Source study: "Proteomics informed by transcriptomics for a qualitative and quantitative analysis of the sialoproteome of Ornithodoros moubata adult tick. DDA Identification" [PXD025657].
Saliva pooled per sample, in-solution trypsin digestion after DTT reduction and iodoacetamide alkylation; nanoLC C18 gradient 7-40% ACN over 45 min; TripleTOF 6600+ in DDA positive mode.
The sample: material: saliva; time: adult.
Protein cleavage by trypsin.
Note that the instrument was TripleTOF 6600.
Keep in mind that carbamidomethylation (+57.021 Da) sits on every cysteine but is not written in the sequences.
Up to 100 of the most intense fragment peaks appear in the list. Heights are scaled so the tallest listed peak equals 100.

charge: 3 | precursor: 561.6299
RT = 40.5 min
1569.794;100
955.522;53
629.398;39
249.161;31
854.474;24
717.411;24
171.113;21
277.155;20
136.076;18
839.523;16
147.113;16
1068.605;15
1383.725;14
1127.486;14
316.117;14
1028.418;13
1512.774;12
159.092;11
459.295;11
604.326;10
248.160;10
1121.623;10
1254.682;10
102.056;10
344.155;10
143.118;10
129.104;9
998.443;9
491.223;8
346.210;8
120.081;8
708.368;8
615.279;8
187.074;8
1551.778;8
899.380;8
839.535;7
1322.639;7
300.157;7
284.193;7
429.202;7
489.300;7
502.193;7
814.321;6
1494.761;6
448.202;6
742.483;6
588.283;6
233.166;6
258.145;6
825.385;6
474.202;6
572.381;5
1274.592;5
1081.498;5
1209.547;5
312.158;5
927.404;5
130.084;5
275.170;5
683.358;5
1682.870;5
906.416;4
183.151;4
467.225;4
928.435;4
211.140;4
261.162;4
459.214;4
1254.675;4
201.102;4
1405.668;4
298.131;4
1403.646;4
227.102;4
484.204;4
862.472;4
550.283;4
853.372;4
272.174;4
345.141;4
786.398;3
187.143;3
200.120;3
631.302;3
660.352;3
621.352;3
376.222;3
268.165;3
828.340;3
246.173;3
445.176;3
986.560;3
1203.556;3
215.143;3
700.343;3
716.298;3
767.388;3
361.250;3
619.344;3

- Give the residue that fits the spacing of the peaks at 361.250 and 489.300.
  Taking the difference yields 128.050, in agreement with glutamine (Q), residue mass 128.059.

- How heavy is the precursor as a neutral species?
  1681.868 Da, from (m/z − 1.00728) × 3.

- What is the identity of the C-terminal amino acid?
  K (lysine).

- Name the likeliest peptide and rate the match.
  IGEEWITHLDQLTK
Match confidence: almost certain, 99%

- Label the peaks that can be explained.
  1569.79	y13
955.52	y8
854.47	y7
717.41	y6
171.11	b2
147.11	y1
1068.61	y9
1383.73	y11
1512.77	y12
159.09	imm. W
604.33	y5
248.16	y2
1254.68	y10
102.06	imm. E
143.12	a2
129.10	y1-H2O
615.28	b5
187.07	int. GE
1551.78	y13-H2O
1322.64	b11
300.16	b3
429.20	b4
489.30	y4
502.19	int. GEEW
1494.76	y12-H2O
130.08	y1-NH3
683.36	y11-H2O²⁺
1682.87	prec
467.23	int. THLD
361.25	y3

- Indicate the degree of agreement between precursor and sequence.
  The error is +0.2 ppm, given a calculated m/z of 561.6298.

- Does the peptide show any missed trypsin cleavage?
  No missed sites.

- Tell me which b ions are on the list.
  b2, b3, b4, b5 and b11.